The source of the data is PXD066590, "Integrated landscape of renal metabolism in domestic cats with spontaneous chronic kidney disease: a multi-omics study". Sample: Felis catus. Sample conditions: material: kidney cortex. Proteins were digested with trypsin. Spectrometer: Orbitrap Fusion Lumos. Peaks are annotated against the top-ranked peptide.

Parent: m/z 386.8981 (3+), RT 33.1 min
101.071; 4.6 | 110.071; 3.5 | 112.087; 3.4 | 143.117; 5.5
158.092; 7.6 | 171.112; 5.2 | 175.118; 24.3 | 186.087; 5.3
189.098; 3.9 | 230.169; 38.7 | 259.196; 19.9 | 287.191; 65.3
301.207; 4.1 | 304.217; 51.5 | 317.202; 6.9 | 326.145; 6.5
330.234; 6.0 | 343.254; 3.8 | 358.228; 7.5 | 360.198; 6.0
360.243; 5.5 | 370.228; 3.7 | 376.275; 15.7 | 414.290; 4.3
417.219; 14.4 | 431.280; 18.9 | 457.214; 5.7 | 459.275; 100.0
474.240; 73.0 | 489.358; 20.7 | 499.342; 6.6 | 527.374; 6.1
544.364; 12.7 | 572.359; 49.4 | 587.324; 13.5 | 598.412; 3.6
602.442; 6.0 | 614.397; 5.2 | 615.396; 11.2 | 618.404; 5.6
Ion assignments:
175.118	y(1)+
360.198	y(3)+
417.219	y(4)+
474.240	y(5)+
587.324	y(6)+
317.202	b(1)+
459.275	b(3)+
572.359	b(4)+
158.092	y(1)-NH3+
457.214	y(5)-NH3+
370.228	b(2)-H2O+
360.243	a(2)+
431.280	a(3)+
544.364	a(4)+
143.117	internal LG-CO
171.112	internal LG
186.087	internal GQ
101.071	imm Q
112.087	imm R-NH3
230.169	whole tag
Suggested sequence: [TMT6plex]-SAALLGGGQR
Probability correct: 99%
Close rivals: none found
PTMs: a TMT 6/10/11-plex tag on the N-terminus
Chemical formula: C46[13C]4H88N15[15N]O15
Calculated mass: 1157.6720 Da
Error: +0.4 ppm
Cleavages seen: 7 of 9
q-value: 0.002
Protein: Propionyl-CoA carboxylase beta chain, mitochondrial (PCCB, A0ABI7ZI80)
Protein's organism: Felis catus
Residues whose order the peaks leave open: G8-Q9